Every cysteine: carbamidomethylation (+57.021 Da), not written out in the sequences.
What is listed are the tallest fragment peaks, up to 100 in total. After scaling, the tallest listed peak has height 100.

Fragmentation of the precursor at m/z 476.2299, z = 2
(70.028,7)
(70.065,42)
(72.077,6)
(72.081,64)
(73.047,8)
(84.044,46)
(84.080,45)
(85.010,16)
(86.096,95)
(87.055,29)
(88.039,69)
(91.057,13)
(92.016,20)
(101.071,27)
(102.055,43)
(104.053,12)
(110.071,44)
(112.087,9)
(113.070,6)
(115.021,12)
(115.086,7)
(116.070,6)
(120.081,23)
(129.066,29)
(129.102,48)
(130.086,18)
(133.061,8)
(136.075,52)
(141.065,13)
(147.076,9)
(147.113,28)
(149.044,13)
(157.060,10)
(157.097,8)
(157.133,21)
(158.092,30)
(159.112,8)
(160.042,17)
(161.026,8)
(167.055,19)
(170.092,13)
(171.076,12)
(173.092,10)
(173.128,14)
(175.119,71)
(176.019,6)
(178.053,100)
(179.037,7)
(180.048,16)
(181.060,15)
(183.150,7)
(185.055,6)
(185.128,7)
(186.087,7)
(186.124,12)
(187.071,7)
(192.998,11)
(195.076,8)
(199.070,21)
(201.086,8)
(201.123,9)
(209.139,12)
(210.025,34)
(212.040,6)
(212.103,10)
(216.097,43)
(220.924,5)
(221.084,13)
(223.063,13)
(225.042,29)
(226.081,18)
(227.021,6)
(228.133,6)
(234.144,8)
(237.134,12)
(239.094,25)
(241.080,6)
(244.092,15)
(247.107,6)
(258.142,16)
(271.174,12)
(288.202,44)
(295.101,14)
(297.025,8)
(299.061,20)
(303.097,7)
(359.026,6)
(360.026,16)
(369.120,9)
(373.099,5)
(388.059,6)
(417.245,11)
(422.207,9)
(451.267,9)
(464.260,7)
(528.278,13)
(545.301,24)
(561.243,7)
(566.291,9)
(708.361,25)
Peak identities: 175.12: y1+; 288.20: y2+; 417.25: y3+; 545.30: y4+; 708.36: y5+; 244.09: b2+; 158.09: y1-NH3+; 271.17: y2-NH3+; 528.28: y4-NH3+; 226.08: b2-H2O+; 87.06: a1+; 216.10: a2+; 84.04: imm. E-H2O; 86.10: imm. L/I; 101.07: imm. Q; 102.06: imm. E; 112.09: imm. R-NH3; 136.08: imm. Y
Suggested sequence: NEYQELR 0.95
Modifications: none; Theoretical neutral mass: 950.4458 Da; Backbone bonds with an ion: 5 of 6; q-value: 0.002; Protein match: Kinesin-like protein KIF9 (Kif9, Q9WV04); Location: 672-678; Organism: Mus musculus; Precursor neutral mass: 950.445 Da; Order not shown by the fragments: N1-E2

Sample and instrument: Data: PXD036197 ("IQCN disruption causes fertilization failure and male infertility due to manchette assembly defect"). The sample was taken from Mus musculus. The study examines how loss of the IQ-motif protein IQCN causes sperm head defects and fertilization failure. Calmodulin was immunoprecipitated from testes of wild-type and Iqcn knockout mice (two per group) and co-precipitated proteins were quantified label-free by LC-MS to find calmodulin-binding proteins altered by IQCN loss. The sample: strain: C57BL/6J; material: testis; time: 8 weeks of age; extract: calmodulin immunoprecipitation eluate. The peptides result from digestion with trypsin. Instrument = Q Exactive HF. Fragment peaks have been charge-reduced to 1+ wherever their charge could be determined.